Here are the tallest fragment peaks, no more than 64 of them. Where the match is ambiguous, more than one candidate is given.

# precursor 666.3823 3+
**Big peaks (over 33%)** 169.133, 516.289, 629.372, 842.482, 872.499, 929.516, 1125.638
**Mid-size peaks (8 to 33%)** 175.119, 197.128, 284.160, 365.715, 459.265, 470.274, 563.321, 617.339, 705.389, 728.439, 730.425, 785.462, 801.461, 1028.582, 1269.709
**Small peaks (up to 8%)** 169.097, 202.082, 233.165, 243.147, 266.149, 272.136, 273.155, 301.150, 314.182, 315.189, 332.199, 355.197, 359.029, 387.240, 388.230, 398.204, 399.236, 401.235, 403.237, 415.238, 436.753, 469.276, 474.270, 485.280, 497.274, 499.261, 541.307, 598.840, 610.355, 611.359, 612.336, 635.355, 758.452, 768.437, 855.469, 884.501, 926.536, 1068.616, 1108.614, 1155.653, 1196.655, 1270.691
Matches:
1) NKGVAFLAAPVSGGVIGAVNR [99%]
Elemental formula: C89H149N27O25; Cleavages seen: 17 of 20; Organism: Bacillus atrophaeus; Measured neutral mass: 1996.125 Da; Order not shown by the fragments: N1-K2, G3-V4, V19-N20
Peak identities:
169.097: int AP
169.133: int PV-28
175.119: y1
197.128: int PV
202.082: int SGG
243.147: b2
266.149: int PVS-18
272.136: y2-17
284.160: int PVS
301.150: int VSGG
315.189: y6^2
332.199: int AFL
355.197: int APVS
365.715: b7^2
388.230: y3
398.204: int PVSGG
399.236: b4
401.235: b8^2
403.237: int AFLA
436.753: b9^2
459.265: y4
470.274: b5
485.280: b10^2
497.274: int PVSGGV
499.261: y5-17
516.289: y5
563.321: y12^2
598.840: y13^2
617.339: b6
629.372: y6
635.355: b14^2
728.439: y7
730.425: b7
768.437: y8-17
785.462: y8
801.461: b8
842.482: y9
855.469: b9-17
872.499: b9
929.516: y10
1028.582: y11
1068.616: b11
1108.614: y12-17
1125.638: y12
1155.653: b12
1269.709: b14

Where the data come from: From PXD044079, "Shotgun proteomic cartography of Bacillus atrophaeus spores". The analysed material came from Bacillus atrophaeus ATCC 9372. The sample: strain: ATCC 9372; material: spores; extract: SDS-PAGE single band, trypsin digest. Proteolysis: trypsin. MS/MS acquired on Q Exactive HF.